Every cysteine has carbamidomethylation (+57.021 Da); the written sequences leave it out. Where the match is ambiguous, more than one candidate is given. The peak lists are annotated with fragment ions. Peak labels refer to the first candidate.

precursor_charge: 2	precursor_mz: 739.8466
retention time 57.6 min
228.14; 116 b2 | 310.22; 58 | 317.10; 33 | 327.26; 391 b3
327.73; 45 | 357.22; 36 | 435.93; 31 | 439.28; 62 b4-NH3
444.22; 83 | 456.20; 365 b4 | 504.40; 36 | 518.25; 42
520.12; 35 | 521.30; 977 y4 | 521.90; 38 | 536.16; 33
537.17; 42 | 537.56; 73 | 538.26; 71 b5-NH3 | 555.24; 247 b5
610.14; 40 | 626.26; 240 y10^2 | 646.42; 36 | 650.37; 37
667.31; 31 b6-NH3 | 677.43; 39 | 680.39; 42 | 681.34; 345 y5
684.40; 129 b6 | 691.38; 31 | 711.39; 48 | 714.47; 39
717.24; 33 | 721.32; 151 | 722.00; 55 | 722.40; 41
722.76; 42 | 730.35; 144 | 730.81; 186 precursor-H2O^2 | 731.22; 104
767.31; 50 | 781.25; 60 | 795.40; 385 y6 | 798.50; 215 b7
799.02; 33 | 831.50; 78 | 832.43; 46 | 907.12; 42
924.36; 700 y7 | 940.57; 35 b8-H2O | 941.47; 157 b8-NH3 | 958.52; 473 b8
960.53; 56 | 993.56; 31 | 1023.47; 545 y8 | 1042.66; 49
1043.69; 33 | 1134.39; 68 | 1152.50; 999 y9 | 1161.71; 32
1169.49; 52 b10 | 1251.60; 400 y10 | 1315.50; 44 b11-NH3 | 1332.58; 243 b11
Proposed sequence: NLVEVENCPNYK (confidence 0.99)
PTMs: only the fixed ones
Error: -5.7 ppm
Intensity explained: 78%
Backbone bonds with an ion: 9 of 11
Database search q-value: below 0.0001

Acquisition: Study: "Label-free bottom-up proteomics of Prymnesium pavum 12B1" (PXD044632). In terms of species, the sample is from Prymnesium parvum. Sample conditions: strain: 12B1; material: lyophilized cell pellet; extract: tryptic peptides (urea/SDS lysate). Protease: trypsin. Mass spectrometer: Orbitrap Fusion. Fragmentation method: CID. The fragment scans are low resolution (about ±0.5 m/z).